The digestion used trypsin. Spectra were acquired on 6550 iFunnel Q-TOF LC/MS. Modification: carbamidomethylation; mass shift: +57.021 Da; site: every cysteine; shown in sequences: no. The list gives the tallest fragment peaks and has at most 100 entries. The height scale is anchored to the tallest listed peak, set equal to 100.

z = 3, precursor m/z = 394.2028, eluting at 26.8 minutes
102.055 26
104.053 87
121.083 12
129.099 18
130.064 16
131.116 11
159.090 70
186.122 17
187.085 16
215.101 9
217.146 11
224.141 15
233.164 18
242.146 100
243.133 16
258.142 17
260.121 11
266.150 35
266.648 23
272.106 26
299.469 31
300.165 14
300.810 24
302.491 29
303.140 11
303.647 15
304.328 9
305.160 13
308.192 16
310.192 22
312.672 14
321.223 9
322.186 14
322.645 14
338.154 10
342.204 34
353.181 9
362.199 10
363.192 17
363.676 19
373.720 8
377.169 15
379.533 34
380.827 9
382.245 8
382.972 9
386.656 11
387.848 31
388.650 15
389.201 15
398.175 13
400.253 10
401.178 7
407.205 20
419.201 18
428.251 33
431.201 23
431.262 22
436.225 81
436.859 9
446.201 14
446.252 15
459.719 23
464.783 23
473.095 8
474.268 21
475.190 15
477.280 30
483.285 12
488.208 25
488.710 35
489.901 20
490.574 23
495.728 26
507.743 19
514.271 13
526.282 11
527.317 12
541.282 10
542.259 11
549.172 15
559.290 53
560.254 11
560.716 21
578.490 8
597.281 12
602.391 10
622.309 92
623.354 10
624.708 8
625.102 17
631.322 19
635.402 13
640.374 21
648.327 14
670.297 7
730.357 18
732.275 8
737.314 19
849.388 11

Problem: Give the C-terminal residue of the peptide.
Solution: That is arginine (R).

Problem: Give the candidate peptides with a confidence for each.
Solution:
1. GKELMWNFR, probability 95%

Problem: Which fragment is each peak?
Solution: 622.309: y4, 104.053: imm(M), 436.225: y3, 159.090: imm(W), 559.290: b5, 428.251: b4, 102.055: imm(E), 419.201: y3-17, 186.122: b2, 322.186: y2, 305.160: y2-17, 303.140: y4-17(2+), 542.259: b5-17, 560.254: int. ELMW, 541.282: b5-18, 400.253: a4

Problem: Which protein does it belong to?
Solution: Acyl-coenzyme A synthetase ACSM2A, mitochondrial (ACSM2A, Q08AH3), residues 76 to 84; number of other genes with the same peptide: 1.

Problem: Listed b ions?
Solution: b2, b4 and b5.

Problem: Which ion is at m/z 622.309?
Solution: Ion: y4. m/z: 622.309. Corresponds to the last 4 residues (WNFR), charge 1+.

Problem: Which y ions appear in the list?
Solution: y2, y3 and y4.